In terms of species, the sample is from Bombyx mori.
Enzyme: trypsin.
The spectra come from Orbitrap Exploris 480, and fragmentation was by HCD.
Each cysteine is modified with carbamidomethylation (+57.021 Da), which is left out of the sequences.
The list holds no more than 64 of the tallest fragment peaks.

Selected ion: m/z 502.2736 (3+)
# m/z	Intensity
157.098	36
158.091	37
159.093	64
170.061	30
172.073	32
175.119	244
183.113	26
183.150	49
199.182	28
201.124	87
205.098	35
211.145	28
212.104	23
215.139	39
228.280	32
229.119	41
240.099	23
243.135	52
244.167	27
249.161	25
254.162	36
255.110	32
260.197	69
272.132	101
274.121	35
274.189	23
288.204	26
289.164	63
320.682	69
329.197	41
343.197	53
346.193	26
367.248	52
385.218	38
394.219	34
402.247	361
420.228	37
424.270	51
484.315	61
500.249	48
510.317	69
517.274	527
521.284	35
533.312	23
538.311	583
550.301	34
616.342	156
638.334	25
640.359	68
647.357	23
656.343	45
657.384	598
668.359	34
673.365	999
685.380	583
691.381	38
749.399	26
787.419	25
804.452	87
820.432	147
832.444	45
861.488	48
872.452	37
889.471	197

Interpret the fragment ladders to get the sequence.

The 3+ precursor at m/z 502.2736 corresponds to a neutral mass of 1503.799 Da.

y ladder (C-terminus first), start = water + proton (19.018):
y1 175.119: +156.101 = R
y2 289.164: +114.045 = N
y3 402.247: +113.083 = L/I
y4 517.274: +115.027 = D
y5 616.342: +99.068 = V
y6 673.365: +57.023 = G
y7 820.432: +147.067 = F
From the final y ion to the whole peptide (MH+): 684.37 = a gap of unknown composition

In the b series, reading runs from the N-terminus and begins at a proton (1.007):
b2 254.162: +253.155 = a mass that would fit P + R
b3 367.248: +113.086 = L/I
b4 424.270: +57.022 = G
b5 538.311: +114.041 = N
b6 685.380: +147.069 = F
b7 832.444: +147.064 = F
b8 889.471: +57.027 = G

From these steps alone: <gap 253.155>LGNFFGVDLNR. Leu and Ile weigh the same, so both are written L.

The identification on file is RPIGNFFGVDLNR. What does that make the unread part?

RP weighs 253.154, for the gap of 253.155.
Total: 1503.795 Da calculated, 1503.799 Da from the precursor.

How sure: 99%
Assignments:
y1 175.119
y2 289.164
y3 402.247
y4 517.274
y5 616.342
y6 673.365
y7 820.432
b2 254.162
b3 367.248
b4 424.270
b5 538.311
b6 685.380
b6(2+) 343.197
b7 832.444
b8 889.471
y1-17 158.091
y3-17 385.218
y4-17 500.249
y6-17 656.343
b5-17 521.284
b6-17 668.359
b8-17 872.452
a5 510.317
a6 657.384
a7 804.452
GV internal 157.098
GN internal 172.073
PI-28 internal 183.150
DL-28 internal 201.124
FG internal 205.098
PI internal 211.145
DL internal 229.119